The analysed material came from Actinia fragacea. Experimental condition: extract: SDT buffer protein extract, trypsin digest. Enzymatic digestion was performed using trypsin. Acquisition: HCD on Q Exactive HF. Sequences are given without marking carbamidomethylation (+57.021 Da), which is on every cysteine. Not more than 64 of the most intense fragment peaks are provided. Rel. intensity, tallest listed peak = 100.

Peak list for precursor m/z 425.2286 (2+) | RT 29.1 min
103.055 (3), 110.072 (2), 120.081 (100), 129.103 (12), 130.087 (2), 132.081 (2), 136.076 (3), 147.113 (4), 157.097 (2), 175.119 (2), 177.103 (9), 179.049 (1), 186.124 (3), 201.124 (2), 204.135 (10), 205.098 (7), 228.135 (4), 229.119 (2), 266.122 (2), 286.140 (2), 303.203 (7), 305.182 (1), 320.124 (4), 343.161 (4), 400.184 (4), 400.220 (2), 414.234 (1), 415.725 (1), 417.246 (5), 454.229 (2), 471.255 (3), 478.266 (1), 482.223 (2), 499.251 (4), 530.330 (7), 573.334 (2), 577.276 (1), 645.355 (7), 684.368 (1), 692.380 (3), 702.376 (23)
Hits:
1. FGDLNVGK [0.99]
Modifications: none | Formula: C38H60N10O12 | Theoretical neutral mass: 848.4392 Da | Bonds covered: 7 of 7 | Peptide ends: one end was not made by the enzyme | Stretches of unproven order: none
Annotation:
| m/z | ion |
|---|---|
| 120.08 | immonium F |
| 129.10 | y1-18 |
| 130.09 | y1-17 |
| 147.11 | y1 |
| 157.10 | internal VG |
| 177.10 | a2 |
| 186.12 | y2-18 |
| 201.12 | internal DL-28 |
| 204.14 | y2 |
| 205.10 | b2 |
| 228.14 | internal LN |
| 229.12 | internal DL |
| 286.14 | internal GDL |
| 303.20 | y3 |
| 320.12 | b3 |
| 343.16 | internal DLN |
| 400.18 | internal GDLN |
| 400.22 | y4-17 |
| 417.25 | y4 |
| 530.33 | y5 |
| 645.36 | y6 |
| 684.37 | y7-18 |
| 702.38 | y7 |